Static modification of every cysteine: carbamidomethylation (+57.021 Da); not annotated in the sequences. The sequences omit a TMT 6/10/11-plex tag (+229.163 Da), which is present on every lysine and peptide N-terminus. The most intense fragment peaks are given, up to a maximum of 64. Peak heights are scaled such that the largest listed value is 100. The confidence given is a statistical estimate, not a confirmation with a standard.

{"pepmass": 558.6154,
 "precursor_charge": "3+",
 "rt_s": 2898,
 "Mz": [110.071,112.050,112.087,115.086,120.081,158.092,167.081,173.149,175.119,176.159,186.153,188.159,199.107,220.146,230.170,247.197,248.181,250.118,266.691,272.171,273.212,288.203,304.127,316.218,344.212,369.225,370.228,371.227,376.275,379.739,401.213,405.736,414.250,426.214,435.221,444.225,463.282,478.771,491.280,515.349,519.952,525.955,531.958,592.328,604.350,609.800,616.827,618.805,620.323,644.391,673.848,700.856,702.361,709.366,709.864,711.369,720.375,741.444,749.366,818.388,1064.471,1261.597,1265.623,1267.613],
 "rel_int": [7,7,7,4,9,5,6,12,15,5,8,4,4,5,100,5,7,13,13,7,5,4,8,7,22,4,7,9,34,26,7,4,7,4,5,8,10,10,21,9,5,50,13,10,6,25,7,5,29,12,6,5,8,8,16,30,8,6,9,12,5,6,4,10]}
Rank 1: NFEES[Phospho]PERK
Probability: 0.99
Modifications: phosphorylation on S5 | Calculated monoisotopic mass: 1672.8227 Da | Mass error: +1.0 ppm | Backbone bonds with an ion: 7 of 8 | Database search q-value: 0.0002 | Protein: Protein lin-54 homolog (LIN54, Q6MZP7) | Taxon: Homo sapiens | Precursor neutral mass: 1672.824 Da
Annotation:
mz,ion
376.28,y1
266.69,y2²⁺
379.74,y4²⁺
344.21,b1
491.28,b2
620.32,b3
749.37,b4
515.35,y2-NH3
644.39,y3-NH3
741.44,y4-NH3
371.23,y4-NH3²⁺
414.25,y5-H3PO4²⁺
478.77,y6-H3PO4²⁺
616.83,y8-H3PO4²⁺
818.39,b5-H3PO4
316.22,a1
463.28,a2
592.33,a3
525.96,prec-H3PO4³⁺
112.09,R-NH3 immonium
120.08,F immonium
230.17,whole tag

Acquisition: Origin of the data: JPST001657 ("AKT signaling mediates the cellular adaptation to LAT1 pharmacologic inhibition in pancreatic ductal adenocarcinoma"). Organism of origin: Homo sapiens. Cell lysates digested, labelled with tandem mass tags, phosphopeptides enriched by immobilized metal affinity chromatography (stepwise elution fractions); LC-MS/MS on a Q Exactive with MS2-based TMT quantitation. The sample was digested using trypsin. The instrument was Q Exactive.